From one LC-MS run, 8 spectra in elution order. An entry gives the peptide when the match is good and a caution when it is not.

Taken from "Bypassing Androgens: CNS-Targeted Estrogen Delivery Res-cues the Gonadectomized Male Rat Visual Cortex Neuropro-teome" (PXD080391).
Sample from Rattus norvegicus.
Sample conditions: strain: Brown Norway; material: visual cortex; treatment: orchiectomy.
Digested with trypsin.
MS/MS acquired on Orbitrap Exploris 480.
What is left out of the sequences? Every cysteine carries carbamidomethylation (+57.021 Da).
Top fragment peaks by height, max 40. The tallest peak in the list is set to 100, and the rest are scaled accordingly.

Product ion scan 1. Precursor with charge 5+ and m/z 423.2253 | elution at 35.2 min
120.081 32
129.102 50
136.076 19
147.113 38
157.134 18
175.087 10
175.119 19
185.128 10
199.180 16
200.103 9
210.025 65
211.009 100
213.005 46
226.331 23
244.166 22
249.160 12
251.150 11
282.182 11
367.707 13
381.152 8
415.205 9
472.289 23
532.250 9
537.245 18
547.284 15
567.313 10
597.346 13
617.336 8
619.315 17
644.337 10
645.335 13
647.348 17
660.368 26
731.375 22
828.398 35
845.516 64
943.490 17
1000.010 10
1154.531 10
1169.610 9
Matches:
1. ILYRPDGQHDGKLFSTHK	0.60
Precursor neutral mass: 2111.090 Da
Peak labels: {"120.08": "imm. F", "129.10": "y_1-H2O", "136.08": "imm. Y", "147.11": "y_1", "199.18": "a_2", "619.32": "y_5", "943.49": "b_8", "1000.01": "y_17^2", "1169.61": "y_10"}

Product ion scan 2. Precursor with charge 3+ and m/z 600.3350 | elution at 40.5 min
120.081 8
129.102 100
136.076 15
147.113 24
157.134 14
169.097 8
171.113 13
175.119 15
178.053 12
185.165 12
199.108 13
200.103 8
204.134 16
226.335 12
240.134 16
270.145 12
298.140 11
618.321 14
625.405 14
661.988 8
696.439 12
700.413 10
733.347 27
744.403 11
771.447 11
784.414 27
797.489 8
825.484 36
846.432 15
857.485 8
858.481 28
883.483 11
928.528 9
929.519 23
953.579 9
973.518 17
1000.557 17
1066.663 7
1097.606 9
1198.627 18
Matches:
1. RIILEAEKIDGAASQGK	0.90
Precursor error: -6.5 ppm
Precursor neutral mass: 1797.983 Da
Peak labels: {"129.10": "y_1-H2O", "147.11": "y_1", "200.10": "int GAA", "204.13": "y_2", "618.32": "y_7", "625.41": "b_5", "696.44": "b_6", "733.35": "y_8", "797.49": "a_7", "825.48": "b_7", "846.43": "y_9", "953.58": "b_8", "1066.66": "b_9"}
Likely co-fragmented peptide: TPAASAVNLAGAR/2 at m/z 599.83, with y_1 175.12, b_2 199.11, b_3 270.15, y_7 700.41, y_8 771.45, y_9 858.48, y_10 929.52, y_11 1000.56, y_12 1097.61

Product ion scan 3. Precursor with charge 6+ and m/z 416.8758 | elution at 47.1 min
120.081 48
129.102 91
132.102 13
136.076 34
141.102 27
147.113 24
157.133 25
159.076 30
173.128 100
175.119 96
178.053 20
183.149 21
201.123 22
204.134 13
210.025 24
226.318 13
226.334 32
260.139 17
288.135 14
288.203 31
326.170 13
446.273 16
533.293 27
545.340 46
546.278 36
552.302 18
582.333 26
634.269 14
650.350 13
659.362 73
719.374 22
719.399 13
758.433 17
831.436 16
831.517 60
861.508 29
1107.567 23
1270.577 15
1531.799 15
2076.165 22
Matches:
1. MSIASSHGGHPLDVPDHVIAYHR	0.90
Precursor error: -0.7 ppm
Precursor neutral mass: 2495.211 Da
Peak labels: {"136.08": "imm. Y", "175.12": "y_1", "326.17": "int PLD", "546.28": "y_4", "659.36": "y_5", "758.43": "y_6", "1107.57": "y_9", "1531.80": "y_13"}

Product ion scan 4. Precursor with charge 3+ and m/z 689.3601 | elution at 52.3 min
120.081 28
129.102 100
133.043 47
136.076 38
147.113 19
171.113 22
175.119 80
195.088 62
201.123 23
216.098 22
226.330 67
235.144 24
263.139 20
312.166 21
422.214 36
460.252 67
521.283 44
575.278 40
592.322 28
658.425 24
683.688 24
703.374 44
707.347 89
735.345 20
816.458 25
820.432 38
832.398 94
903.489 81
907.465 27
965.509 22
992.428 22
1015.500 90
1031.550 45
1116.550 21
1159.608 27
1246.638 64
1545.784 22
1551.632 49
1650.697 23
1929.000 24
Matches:
1. HGGGIVADLSQQSLKDGVER	0.99
Precursor error: +1.6 ppm
Precursor neutral mass: 2065.058 Da
Peak labels: {"171.11": "int GI", "175.12": "y_1", "195.09": "b_2", "201.12": "int LS", "216.10": "int SQ", "422.21": "b_5", "460.25": "y_4", "521.28": "b_6", "575.28": "y_5", "592.32": "b_7", "683.69": "precursor-NH3^3", "703.37": "y_6", "707.35": "b_8", "816.46": "y_7", "820.43": "b_9", "903.49": "y_8", "907.47": "b_10", "1031.55": "y_9", "1159.61": "y_10", "1246.64": "y_11", "1545.78": "y_14", "1929.00": "y_19"}

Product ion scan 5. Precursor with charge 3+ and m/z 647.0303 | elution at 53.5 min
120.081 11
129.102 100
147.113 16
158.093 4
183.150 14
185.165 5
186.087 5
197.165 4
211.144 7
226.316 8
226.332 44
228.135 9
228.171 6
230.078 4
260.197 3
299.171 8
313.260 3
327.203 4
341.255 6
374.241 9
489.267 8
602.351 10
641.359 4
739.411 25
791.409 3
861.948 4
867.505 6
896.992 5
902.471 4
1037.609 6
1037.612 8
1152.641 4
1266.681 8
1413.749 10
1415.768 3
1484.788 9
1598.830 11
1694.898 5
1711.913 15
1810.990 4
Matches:
1. KVINAFNDGLKHLDNLK	0.99
Precursor error: +0.2 ppm
Precursor neutral mass: 1938.069 Da
Peak labels: {"120.08": "imm. F", "129.10": "y_1-H2O", "147.11": "y_1", "158.09": "int NA-CO", "186.09": "int NA", "211.14": "b_2-NH3", "228.14": "int IN", "228.17": "b_2", "230.08": "int ND", "260.20": "y_2", "299.17": "int INA", "313.26": "a_3", "327.20": "int VIN", "341.26": "b_3", "374.24": "y_3", "489.27": "y_4", "602.35": "y_5", "641.36": "precursor-NH3^3", "739.41": "y_6", "791.41": "y_14-NH3^2", "867.51": "y_7", "896.99": "b_16^2", "902.47": "b_8", "1037.61": "y_9", "1152.64": "y_10", "1266.68": "y_11", "1413.75": "y_12", "1484.79": "y_13", "1598.83": "y_14", "1694.90": "y_15-NH3", "1711.91": "y_15", "1810.99": "y_16"}

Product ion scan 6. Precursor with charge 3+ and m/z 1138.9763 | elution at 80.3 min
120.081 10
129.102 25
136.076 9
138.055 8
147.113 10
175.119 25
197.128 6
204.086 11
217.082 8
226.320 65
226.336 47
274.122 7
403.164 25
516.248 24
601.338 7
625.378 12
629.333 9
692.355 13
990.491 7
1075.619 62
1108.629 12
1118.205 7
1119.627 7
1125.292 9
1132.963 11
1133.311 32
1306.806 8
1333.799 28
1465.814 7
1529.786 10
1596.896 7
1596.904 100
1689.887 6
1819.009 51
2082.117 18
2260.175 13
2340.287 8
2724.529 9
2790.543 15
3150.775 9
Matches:
1. GVAGALRPLLQSAVPATSEPPVLDVKRPFLCR	0.60
Precursor neutral mass: 3413.907 Da
Peak labels: {"120.08": "imm. F", "129.10": "a_2", "175.12": "y_1", "197.13": "int VP", "217.08": "int SE", "274.12": "int LC", "625.38": "b_7", "692.36": "y_5", "1075.62": "y_8", "1132.96": "precursor-H2O^3", "1333.80": "b_14", "1596.90": "y_13", "1819.01": "b_19", "2082.12": "y_18", "2340.29": "b_24", "2790.54": "y_25"}

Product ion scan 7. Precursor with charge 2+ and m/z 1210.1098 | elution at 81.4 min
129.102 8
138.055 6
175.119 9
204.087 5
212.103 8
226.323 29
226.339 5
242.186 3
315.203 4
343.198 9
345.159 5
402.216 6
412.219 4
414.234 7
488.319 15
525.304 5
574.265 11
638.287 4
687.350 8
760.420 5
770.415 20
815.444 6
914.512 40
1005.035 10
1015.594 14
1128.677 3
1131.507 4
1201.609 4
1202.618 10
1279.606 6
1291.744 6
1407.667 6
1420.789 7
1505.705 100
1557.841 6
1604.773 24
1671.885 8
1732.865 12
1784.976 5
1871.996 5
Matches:
1. ASALACLKVPEANSSWMDTVIR	0.90
Precursor error: +0.6 ppm
Precursor neutral mass: 2418.205 Da
Peak labels: {"175.12": "y_1", "212.10": "b_3-H2O", "242.19": "int LK", "315.20": "a_4", "343.20": "b_4", "345.16": "int LAC", "402.22": "int CLK", "414.23": "b_5", "488.32": "y_4", "574.27": "b_6", "687.35": "b_7", "815.44": "b_8", "914.51": "b_9", "1279.61": "y_11", "1505.71": "y_13", "1604.77": "y_14", "1732.87": "y_15"}

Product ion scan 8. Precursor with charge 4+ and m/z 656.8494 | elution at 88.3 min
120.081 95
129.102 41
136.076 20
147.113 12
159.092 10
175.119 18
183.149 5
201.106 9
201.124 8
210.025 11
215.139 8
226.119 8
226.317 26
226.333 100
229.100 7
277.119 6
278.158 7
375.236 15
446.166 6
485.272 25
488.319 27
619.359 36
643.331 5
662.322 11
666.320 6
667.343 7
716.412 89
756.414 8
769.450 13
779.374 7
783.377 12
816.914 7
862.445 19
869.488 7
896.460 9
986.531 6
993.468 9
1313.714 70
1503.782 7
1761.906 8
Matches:
1. LKDEGLLPNKYFEVDFPMIVTR	0.90
Precursor error: -1.3 ppm
Precursor neutral mass: 2623.368 Da
Peak labels: {"120.08": "imm. F", "136.08": "imm. Y", "175.12": "y_1", "201.11": "int PM-CO", "201.12": "int VT", "229.10": "int PM", "277.12": "int FE", "375.24": "y_3", "488.32": "y_4", "619.36": "y_5", "716.41": "y_6", "769.45": "b_7", "779.37": "int PNKYFE", "1761.91": "b_15"}